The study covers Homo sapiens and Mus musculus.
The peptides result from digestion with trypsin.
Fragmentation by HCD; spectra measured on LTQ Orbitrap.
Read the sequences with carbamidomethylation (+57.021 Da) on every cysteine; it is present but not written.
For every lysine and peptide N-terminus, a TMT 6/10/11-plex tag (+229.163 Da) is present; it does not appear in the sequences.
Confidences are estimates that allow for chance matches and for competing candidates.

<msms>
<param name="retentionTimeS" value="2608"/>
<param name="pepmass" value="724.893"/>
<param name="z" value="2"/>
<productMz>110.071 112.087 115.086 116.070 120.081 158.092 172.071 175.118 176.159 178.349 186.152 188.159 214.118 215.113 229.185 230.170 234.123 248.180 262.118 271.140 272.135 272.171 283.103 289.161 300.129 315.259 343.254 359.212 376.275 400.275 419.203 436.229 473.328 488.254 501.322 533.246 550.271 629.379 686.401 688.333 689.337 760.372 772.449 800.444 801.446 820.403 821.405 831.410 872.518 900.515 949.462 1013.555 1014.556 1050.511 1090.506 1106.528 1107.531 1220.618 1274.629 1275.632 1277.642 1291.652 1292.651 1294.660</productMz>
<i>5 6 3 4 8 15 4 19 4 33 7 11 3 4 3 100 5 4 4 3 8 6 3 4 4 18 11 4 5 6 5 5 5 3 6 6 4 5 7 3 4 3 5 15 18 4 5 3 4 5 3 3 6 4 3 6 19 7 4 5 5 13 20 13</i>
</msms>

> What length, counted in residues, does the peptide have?
It contains 12 residues.

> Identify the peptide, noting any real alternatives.
IGTQGNVNFGGR (confident, 99%)

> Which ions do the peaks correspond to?
230.17  tag ion
175.12  y1
315.26  a1
800.44  b6
158.09  y1-NH3
343.25  b1
272.14  y3-NH3
120.08  F immonium
686.40  b5
533.25  y5-NH3
112.09  R-NH3 immonium
400.28  b2
1106.53  y11
501.32  b3
772.45  a6
436.23  y4
629.38  b4
473.33  a3
419.20  y4-NH3
289.16  y3
820.40  y8
215.11  y2-NH3
300.13  int. QGN
550.27  y5
262.12  int. FGG
1013.56  b8
271.14  int. GNV

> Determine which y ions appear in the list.
y1, y3, y4, y5, y8 and y11.

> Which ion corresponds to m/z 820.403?
Identity of m/z 820.403: y8 - the last 8 residues (GNVNFGGR), charge 1+.